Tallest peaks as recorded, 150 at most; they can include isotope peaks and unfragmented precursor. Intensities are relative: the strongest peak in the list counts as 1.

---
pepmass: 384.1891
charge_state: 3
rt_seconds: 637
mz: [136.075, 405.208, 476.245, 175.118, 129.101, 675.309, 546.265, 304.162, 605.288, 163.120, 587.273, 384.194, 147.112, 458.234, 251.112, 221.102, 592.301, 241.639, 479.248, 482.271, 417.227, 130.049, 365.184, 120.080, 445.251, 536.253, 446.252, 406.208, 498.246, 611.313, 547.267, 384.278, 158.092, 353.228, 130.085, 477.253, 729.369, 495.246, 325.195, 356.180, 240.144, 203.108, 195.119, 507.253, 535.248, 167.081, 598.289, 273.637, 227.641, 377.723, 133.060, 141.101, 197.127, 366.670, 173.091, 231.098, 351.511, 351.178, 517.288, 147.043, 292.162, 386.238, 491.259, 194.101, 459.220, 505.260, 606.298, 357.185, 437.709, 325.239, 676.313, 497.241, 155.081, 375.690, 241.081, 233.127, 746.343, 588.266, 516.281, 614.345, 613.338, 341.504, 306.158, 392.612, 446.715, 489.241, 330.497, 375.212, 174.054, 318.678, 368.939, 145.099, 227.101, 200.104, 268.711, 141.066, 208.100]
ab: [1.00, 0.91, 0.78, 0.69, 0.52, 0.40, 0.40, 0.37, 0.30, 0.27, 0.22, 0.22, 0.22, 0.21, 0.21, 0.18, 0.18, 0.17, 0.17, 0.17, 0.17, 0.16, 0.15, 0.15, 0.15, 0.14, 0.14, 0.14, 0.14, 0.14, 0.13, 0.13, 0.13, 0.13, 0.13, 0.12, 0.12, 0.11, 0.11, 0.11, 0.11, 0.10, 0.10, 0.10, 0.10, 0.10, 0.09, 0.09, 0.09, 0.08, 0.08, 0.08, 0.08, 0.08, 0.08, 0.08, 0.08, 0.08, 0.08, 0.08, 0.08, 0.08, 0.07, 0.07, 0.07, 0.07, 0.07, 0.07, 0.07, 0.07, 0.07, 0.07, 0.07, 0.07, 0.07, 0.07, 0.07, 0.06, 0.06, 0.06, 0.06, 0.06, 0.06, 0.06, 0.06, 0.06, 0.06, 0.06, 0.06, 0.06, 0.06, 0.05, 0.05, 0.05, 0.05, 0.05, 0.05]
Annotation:
- y3, 405.21
- y4, 476.25
- y1, 175.12
- b5, 675.31
- b4, 546.27
- y2, 304.16
- y5, 605.29
- y5-H2O, 587.27
- y4-H2O, 458.23
- b4-CH4SO, 482.27
- b3, 417.23
- y3 M+1, 406.21
- b5-CH4SO, 611.31
- b4 M+1, 547.27
- y1-NH3, 158.09
- b3-CH4SO, 353.23
- b2-CH4SO, 240.14
- y3²⁺, 203.11
- b4²⁺, 273.64
- y3-H2O²⁺, 194.10
- y4-NH3, 459.22
- b5 M+1, 676.31
- b6, 746.34
- y5-NH3, 588.27
Match: M[Oxidation]RLEEATER
Est. probability: 0.99
Also possible: none in contention
Theoretical neutral mass: 1149.5448 Da
Share of listed intensity explained: 41%
Cleavages seen: 6 of 8
From protein: GYF domain-containing protein gyf-1 (gyf-1, Q09237)
Location: 696-704
Species: Caenorhabditis elegans

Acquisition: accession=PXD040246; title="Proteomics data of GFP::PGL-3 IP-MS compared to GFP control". In terms of species, the sample is from Caenorhabditis elegans. Immunoprecipitation-mass spectrometry was used to identify protein components of PGL granules in heat-stressed Caenorhabditis elegans embryos. GFP::PGL-3 was pulled down with GFP-Trap beads from extracts of embryos grown at 26 °C and compared with a GFP-only control pull-down. Sample conditions: material: embryos; treatment: heat stress (26 °C); extract: GFP-Trap immunoprecipitation. Protease: trypsin. The fragmentation method was HCD, and the measurements were made on Orbitrap Exploris 480.